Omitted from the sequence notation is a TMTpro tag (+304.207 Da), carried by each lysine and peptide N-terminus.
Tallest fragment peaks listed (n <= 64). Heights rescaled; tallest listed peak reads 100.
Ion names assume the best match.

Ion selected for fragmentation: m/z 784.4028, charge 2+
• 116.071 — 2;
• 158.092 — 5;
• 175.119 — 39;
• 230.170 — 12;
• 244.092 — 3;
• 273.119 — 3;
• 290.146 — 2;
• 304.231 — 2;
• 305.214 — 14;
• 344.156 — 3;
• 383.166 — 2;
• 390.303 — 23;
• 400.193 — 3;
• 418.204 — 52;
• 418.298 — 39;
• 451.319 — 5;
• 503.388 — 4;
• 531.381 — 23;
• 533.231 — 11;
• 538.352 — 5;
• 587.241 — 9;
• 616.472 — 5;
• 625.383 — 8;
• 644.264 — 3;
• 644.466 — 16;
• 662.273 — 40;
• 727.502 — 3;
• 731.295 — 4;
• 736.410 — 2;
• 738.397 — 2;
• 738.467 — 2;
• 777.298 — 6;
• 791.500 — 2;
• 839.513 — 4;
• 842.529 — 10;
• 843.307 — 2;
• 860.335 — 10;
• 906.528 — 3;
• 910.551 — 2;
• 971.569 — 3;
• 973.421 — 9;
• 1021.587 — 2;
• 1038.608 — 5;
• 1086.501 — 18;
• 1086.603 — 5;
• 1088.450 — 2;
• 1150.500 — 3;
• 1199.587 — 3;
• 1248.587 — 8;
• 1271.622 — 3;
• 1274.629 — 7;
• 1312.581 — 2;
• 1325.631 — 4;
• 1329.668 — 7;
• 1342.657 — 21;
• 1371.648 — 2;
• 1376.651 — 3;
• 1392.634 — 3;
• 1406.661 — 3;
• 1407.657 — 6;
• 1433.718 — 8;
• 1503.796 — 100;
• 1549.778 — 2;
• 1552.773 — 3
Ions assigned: 418.20 y3 | 662.27 y5 | 418.30 b1 | 175.12 y1 | 531.38 b2 | 390.30 a1 | 1086.50 y9-CH4SO | 644.47 b3 | 305.21 tag ion | 533.23 y4 | 842.53 b5-CH4SO | 860.34 y7-CH4SO | 973.42 y8-CH4SO | 777.30 y6 | 158.09 y1-NH3 | 616.47 a3 | 1086.60 b7-CH4SO | 503.39 a2 | 400.19 y3-H2O | 727.50 b4-CH4SO | 971.57 b6-CH4SO | 273.12 y2-NH3 | 1150.50 y9 | 644.26 y5-H2O | 244.09 int. DQ | 906.53 b5 | 1376.65 b9-NH3 | 791.50 b4 | 290.15 y2
Top hit: ILLM(ox)DEDQDR - firm, 99%
Share of listed intensity explained: 58%
Bond coverage: 9 of 9
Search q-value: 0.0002
Species: Mus musculus
Precursor neutral mass: 1566.791 Da
Order not shown by the fragments: none

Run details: Taxon: Mus musculus. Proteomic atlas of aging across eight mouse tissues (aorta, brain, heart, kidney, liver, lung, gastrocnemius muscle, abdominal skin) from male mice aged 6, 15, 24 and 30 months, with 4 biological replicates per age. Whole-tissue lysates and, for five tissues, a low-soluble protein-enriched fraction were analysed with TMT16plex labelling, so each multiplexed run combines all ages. Conditions of this sample: strain: C57BL/6J; genotype: wild type; mixed in run: ages 6, 15, 24 and 30 months. Proteolytic enzyme: trypsin. MS/MS acquired on Orbitrap Fusion Lumos.